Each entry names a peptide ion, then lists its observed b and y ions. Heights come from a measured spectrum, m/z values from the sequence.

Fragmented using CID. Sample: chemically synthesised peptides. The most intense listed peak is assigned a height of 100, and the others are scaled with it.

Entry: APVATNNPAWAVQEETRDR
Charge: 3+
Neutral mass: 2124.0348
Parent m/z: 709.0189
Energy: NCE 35
MZ,int,Annotation
268.166,5.8,b3+
274.151,0.7,y4++
290.146,0.1,y2+
339.203,3.9,b4+
403.194,0.3,y6++
440.250,1.9,b5+
446.247,0.1,y3+
467.223,0.5,y7++
516.757,0.2,y8++
547.295,0.6,y4+
552.276,1.0,y9++
554.293,1.1,b6+
645.315,1.9,y10++
668.336,1.1,b7+
676.337,0.5,y5+
680.834,3.5,y11++
729.360,16.7,y12++
765.389,0.1,b8+
786.382,11.7,y13++
805.380,0.1,y6+
836.426,1.6,b9+
843.403,29.1,y14++
893.927,58.3,y15++
918.455,0.5,b17++
929.446,100.0,y16++
933.438,0.7,y7+
975.969,5.1,b18++
978.980,54.3,y17++
1022.505,0.3,b10+
1027.506,2.2,y18++
1032.507,0.1,y8+
1093.542,0.2,b11+
1103.544,0.1,y9+
1192.611,0.1,b12+
1289.623,0.1,y10+
1320.670,0.1,b13+
1449.712,0.1,b14+
1578.755,0.1,b15+
1685.799,0.2,y14+
END

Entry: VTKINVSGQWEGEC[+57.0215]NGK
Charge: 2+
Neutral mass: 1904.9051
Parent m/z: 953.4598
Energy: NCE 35
MZ,int,Annotation
329.218,0.3,b3+
400.237,0.3,b8++
442.302,2.4,b4+
464.267,5.6,b9++
478.208,0.3,y4+
490.201,0.2,y8++
554.230,0.1,y9++
556.345,1.2,b5+
557.306,100.0,b10++
607.250,0.3,y5+
626.257,0.2,y11++
650.338,0.3,b12++
655.414,1.9,b6+
664.272,0.5,y6+
742.446,1.0,b7+
789.354,16.2,y14++
793.315,0.5,y7+
799.467,0.9,b8+
851.896,0.2,b15++
880.407,1.4,b16++
927.526,1.5,b9+
979.394,0.5,y8+
1107.452,0.3,y9+
1113.605,1.6,b10+
1164.474,0.8,y10+
1242.648,2.3,b11+
1251.506,1.1,y11+
1299.669,0.3,b12+
1350.574,0.9,y12+
1428.712,1.2,b13+
1464.617,0.5,y13+
1577.701,0.4,y14+
1588.742,1.0,b14+
1759.807,0.1,b16+
END

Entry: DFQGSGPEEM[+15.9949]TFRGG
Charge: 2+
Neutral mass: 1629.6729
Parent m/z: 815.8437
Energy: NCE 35
MZ,int,Annotation
263.103,6.3,b2+
289.162,16.8,y3+
391.161,11.4,b3+
407.182,2.4,y7++
436.230,20.0,y4+
448.183,11.6,b4+
520.229,4.0,y9++
535.215,19.1,b5+
537.278,36.5,y5+
548.740,2.4,y10++
592.236,12.9,b6+
592.256,12.9,y11++
620.767,11.4,y12++
684.796,99.0,y13++
689.289,0.9,b7+
749.817,65.9,b13++
758.330,14.5,y14++
778.328,20.9,b14++
813.356,0.3,y7+
818.332,0.2,b8+
942.399,4.1,y8+
947.374,12.3,b9+
1039.451,73.8,y9+
1094.410,13.5,b10+
1096.473,100.0,y10+
1183.505,31.8,y11+
1195.457,10.9,b11+
1240.526,90.2,y12+
1342.526,17.7,b12+
1368.585,3.1,y13+
END

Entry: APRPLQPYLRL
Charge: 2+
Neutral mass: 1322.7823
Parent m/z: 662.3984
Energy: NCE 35
MZ,int,Annotation
268.171,0.1,b5++
288.203,3.4,y2+
325.198,19.5,b3+
331.205,0.4,y5++
332.200,3.3,b6++
380.727,4.0,b7++
395.235,0.1,y6++
401.287,2.0,y3+
422.251,0.6,b4+
451.777,0.2,y7++
462.259,4.5,b8++
500.303,3.8,y8++
518.801,5.3,b9++
535.335,7.3,b5+
564.350,2.0,y4+
578.353,37.0,y9++
596.851,50.9,b10++
626.880,7.2,y10++
663.394,1.3,b6+
760.446,0.5,b7+
789.462,5.6,y6+
902.546,2.5,y7+
923.510,15.4,b8+
999.599,100.0,y8+
1036.594,17.0,b9+
1155.700,0.6,y9+
1192.695,0.1,b10+
END